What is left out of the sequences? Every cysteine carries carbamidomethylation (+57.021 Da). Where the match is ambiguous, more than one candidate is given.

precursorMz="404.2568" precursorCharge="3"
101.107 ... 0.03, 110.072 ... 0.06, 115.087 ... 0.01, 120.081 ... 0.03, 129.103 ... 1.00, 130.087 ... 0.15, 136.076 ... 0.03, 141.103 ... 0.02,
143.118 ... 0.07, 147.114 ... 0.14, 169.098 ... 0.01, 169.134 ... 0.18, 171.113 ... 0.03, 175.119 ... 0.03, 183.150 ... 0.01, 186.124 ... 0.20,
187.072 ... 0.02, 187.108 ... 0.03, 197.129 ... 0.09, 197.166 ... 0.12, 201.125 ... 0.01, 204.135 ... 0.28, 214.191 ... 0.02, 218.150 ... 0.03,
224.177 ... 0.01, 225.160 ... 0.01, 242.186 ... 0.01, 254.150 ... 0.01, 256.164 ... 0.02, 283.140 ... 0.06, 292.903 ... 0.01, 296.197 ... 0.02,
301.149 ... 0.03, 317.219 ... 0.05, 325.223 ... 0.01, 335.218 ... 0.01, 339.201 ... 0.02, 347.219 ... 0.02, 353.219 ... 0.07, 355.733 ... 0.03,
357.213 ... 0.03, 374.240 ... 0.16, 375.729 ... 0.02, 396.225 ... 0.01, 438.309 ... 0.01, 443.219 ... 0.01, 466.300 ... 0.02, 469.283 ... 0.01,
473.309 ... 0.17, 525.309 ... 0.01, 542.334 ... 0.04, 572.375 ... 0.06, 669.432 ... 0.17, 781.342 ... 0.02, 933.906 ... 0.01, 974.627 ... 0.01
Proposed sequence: KIDGKPVVGIGK, 99%
Mods: none; Elemental formula: C55H99N15O15; Theoretical neutral mass: 1209.7445 Da; Explained intensity: 74%; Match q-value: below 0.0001; Protein match: Leucine-rich repeat domain-containing protein (TPHV1_60026, A0A0B7GX04); Position in protein: 257-268; Observed mass: 1209.749 Da; Residues the ladder does not order: K1-I2, G4-K5
Annotation: a1 = 101.107, y1-18 = 129.103, y1-17 = 130.087, y1 = 147.114, y2-18 = 186.124, y2-17 = 187.108, y2 = 204.135, a2 = 214.191, b2-18 = 224.177, b2-17 = 225.160, b2 = 242.186, internal-VVG = 256.164, internal-PVV = 296.197, internal-DGK = 301.149, y3 = 317.219, internal-KPV = 325.223, y7(2+) = 335.218, b3-18 = 339.201, internal-PVVG = 353.219, b3 = 357.213, y4 = 374.240, b4-18 = 396.225, internal-PVVGI = 466.300, y5 = 473.309, b5-17 = 525.309, b5 = 542.334, y6 = 572.375, y7 = 669.432

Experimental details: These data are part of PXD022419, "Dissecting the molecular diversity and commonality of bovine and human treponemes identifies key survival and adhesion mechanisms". Conditions of this sample: material: cell pellet. Proteins were digested with trypsin. What were the spectra measured on? Q Exactive.